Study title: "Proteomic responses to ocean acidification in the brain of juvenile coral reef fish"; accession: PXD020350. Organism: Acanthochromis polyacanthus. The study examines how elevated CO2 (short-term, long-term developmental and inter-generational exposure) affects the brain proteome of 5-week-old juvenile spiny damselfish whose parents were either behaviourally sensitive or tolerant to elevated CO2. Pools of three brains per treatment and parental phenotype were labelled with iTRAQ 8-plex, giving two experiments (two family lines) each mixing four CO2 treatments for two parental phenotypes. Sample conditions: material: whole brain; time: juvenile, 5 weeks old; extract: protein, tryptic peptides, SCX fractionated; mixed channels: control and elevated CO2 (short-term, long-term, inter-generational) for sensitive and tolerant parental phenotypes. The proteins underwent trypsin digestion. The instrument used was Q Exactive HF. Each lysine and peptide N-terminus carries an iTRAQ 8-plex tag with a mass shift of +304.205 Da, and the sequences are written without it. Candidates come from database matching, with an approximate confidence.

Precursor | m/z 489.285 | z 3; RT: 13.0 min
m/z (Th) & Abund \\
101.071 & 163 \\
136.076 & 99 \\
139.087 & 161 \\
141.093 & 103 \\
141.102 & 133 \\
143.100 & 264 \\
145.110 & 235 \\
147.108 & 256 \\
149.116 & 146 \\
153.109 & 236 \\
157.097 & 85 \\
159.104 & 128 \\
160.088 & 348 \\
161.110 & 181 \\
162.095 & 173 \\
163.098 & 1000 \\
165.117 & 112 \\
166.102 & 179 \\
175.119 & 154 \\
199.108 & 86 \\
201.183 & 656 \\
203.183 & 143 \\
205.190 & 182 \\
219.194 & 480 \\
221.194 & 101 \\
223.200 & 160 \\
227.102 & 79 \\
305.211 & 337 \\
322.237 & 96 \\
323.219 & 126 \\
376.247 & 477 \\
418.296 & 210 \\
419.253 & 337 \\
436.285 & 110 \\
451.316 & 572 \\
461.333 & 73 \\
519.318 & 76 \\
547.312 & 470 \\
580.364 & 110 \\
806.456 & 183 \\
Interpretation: NQIPEEK, secure, 99%
Formula: C50[13C]14H108N16[15N]2O20
Intensity explained: 24%
Neutral mass: 1464.833 Da
Assigned peaks:
- 451.316: y1
- 547.312: b2
- 305.211: intact tag
- 419.253: b1
- 806.456: y4
- 101.071: imm(Q)
- 580.364: y2
- 519.318: a2